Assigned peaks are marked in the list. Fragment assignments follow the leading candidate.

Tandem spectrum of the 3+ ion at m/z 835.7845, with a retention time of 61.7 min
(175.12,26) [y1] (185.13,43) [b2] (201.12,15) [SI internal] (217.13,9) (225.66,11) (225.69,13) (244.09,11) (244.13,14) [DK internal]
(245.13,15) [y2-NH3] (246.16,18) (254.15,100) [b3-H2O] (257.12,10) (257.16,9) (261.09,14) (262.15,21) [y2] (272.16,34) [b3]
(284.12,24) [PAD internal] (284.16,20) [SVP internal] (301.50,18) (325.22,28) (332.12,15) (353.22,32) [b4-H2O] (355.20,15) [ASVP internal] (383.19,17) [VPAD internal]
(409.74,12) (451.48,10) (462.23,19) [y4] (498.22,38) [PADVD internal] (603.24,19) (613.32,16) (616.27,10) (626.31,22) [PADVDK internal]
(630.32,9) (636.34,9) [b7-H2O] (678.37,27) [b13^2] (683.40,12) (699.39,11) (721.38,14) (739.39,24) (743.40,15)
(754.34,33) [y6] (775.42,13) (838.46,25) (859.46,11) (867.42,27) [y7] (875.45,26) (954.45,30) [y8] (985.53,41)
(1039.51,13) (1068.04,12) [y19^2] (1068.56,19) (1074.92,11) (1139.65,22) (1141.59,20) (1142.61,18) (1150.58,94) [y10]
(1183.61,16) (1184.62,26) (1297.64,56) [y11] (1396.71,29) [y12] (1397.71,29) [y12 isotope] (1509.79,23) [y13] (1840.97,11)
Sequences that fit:
- LASVPADVDKIVFPVSIYEAESR: 0.99
PTMs: none
Monoisotopic mass: 2504.3163 Da
Error: +6.1 ppm
Bond coverage: 13 of 22
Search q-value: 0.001
Protein match: TerD family protein (OGH68_10700, A0ABY6I829)
Protein positions: 95-117
Organism: Streptomyces peucetius
Termini: one end was not made by the enzyme
Order not shown by the fragments: L1-A2, P5-K10, P14-V15, Y18-E19, A20-E21

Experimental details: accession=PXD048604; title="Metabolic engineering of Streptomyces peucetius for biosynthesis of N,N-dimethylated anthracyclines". The sample comes from Streptomyces peucetius subsp. caesius. Enzyme: trypsin. Instrument used: Q Exactive HF. Fragmentation used: HCD.